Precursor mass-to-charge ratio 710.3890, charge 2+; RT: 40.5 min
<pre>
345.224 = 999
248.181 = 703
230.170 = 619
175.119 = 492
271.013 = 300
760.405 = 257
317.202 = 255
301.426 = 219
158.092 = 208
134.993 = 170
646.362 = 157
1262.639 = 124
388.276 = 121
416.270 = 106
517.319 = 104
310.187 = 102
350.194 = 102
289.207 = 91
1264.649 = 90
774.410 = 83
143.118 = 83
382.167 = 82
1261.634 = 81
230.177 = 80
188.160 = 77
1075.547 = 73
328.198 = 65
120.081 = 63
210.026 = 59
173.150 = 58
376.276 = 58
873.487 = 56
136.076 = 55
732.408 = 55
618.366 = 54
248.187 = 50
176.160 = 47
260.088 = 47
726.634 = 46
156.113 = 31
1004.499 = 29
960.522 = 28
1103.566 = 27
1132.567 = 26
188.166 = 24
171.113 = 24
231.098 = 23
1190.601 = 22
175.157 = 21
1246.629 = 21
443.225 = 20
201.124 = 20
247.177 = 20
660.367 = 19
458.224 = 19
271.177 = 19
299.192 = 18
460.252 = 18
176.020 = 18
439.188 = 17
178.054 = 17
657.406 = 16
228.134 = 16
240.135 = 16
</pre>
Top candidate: [TMT6plex]-SVTENLSDGLR (99%)
Molecular formula: C56[13C]4H103N16[15N]O22 | Theoretical neutral mass: 1418.7568 Da | Explained intensity: 60% | Cleavages seen: 10 of 10 | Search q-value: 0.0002 | Taxon: Mus musculus
Interpreted peaks: 175.119 = y1 | 345.224 = y3 | 460.252 = y4 | 660.367 = y6 | 774.410 = y7 | 1004.499 = y9 | 1103.566 = y10 | 317.202 = b1 | 416.270 = b2 | 517.319 = b3 | 646.362 = b4 | 760.405 = b5 | 873.487 = b6 | 960.522 = b7 | 1075.547 = b8 | 1132.567 = b9 | 158.092 = y1-NH3 | 271.177 = y2-NH3 | 328.198 = y3-NH3 | 443.225 = y4-NH3 | 289.207 = a1 | 388.276 = a2 | 618.366 = a4 | 732.408 = a5 | 143.118 = internal GL-CO | 171.113 = internal GL | 201.124 = internal VT | 228.134 = internal NL | 231.098 = internal TE | 260.088 = internal SDG | 458.224 = internal TENL | 230.170 = tag ion

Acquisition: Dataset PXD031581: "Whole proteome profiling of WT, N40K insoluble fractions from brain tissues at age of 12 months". This one is from Mus musculus. Experimental condition: run type: fraction series; material: hippocampus; time: 12 months of age; extract: RIPA-insoluble fraction (8 M urea, 2% SDS); tmt mix: wild type and N40K transgenic; fraction: 33. Digest: trypsin. MS/MS on Q Exactive HF, fragmentation by HCD.